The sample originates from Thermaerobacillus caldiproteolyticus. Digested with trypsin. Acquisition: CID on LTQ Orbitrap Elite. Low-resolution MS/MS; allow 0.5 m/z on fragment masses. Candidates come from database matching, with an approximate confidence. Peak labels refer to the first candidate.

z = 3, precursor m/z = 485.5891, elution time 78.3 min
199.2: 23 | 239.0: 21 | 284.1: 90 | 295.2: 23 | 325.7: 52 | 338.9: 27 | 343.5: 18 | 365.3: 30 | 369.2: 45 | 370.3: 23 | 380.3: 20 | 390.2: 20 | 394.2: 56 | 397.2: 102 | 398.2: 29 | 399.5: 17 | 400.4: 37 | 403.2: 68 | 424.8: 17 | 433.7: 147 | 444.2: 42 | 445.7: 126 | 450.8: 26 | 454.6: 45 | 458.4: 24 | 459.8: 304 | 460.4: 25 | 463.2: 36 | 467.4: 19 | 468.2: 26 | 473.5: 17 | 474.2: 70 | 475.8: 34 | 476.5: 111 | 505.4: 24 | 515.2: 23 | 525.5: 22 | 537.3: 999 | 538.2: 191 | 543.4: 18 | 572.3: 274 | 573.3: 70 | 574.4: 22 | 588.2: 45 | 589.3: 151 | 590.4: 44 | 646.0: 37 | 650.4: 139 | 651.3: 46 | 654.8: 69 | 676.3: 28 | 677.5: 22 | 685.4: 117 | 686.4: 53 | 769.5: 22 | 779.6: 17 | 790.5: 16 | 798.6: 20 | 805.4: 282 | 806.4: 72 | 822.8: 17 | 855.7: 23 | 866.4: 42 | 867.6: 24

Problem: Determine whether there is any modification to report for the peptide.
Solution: No.

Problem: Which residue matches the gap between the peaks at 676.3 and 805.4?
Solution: That is a gap of 129.1, so it matches glutamate (E) (residue mass 129.0).

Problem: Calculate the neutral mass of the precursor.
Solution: 1453.745 Da. Working: subtract the proton mass 1.00728 from the m/z, then multiply by 3.

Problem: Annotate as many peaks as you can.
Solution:
365.3  y(3) +FAK
537.3  y(5) +GD
650.4  y(6) +L
325.7  y(6)++
866.4  y(8) +SE
433.7  y(8)++
589.3  b(5)
676.3  b(6) +S
805.4  b(7) +E
403.2  b(7)++
459.8  b(8)++ +L
463.2  y(4)-NH3
572.3  b(5)-NH3
538.2  y(5) isotope
573.3  b(5)-NH3 isotope
590.4  b(5) isotope
651.3  y(6) isotope
806.4  b(7) isotope
867.6  y(8) isotope

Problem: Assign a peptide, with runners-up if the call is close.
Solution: KYSPISELGDFAK
Estimated confidence: 99%
Alternatives: nothing close

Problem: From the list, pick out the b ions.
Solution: b5, b6, b7 and b8.

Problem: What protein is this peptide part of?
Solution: AbrB family transcriptional regulator (Stage V sporulation protein T) (HNR31_003528, A0A7V9Z9T9), residues 48 to 60.